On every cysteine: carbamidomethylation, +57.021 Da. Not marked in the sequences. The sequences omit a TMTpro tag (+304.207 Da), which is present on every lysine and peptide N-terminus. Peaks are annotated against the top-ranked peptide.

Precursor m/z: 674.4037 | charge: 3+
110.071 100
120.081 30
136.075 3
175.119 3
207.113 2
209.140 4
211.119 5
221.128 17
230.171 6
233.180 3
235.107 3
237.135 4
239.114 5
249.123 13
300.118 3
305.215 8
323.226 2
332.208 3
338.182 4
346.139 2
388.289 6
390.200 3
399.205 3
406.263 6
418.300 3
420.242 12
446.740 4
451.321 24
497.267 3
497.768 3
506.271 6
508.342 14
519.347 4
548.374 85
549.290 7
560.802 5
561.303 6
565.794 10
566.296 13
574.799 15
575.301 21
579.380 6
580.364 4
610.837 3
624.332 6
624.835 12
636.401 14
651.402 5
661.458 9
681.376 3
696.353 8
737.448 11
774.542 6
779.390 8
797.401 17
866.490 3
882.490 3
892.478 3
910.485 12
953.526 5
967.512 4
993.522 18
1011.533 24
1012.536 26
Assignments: y1 = 451.321, y2 = 548.374, y3 = 661.458, y4 = 774.542, b1 = 420.242, b2 = 549.290, b3 = 696.353, b4 = 797.401, b5 = 910.485, b6 = 1011.533, b7^2+ = 574.799, b8^2+ = 624.332, b4-H2O = 779.390, b5-H2O = 892.478, b6-H2O = 993.522, b7-H2O^2+ = 565.794, a5 = 882.490, internal-HV-CO = 209.140, internal-TH-CO = 211.119, internal-FT-CO = 221.128, internal-HV = 237.135, internal-TH = 239.114, internal-FT = 249.123, internal-THV = 338.182, imm. H = 110.071, imm. F = 120.081, tag ion = 305.215, b7-H2O^2+ isotope = 566.296, b7^2+ isotope = 575.301, b6 isotope = 1012.536
Putative IDs:
- N[Deamidated]EFTITHVLIPK: 99%
Mods: deamidation on N1; Chemical formula: C82[13C]14H155N17[15N]4O25; Precursor error: +1.9 ppm; Intensity explained: 76%; Bond coverage: 11 of 11; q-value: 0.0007; From protein: STAM-binding protein (STAMBP, O95630); Protein positions: 292-303; Neutral mass: 2020.189 Da; Residues the ladder does not order: none

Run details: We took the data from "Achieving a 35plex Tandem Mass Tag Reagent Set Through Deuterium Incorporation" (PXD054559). The sample derives from Homo sapiens. Experimental condition: material: cells. The peptides come from proteins digested with trypsin. Fragmentation was carried out by HCD.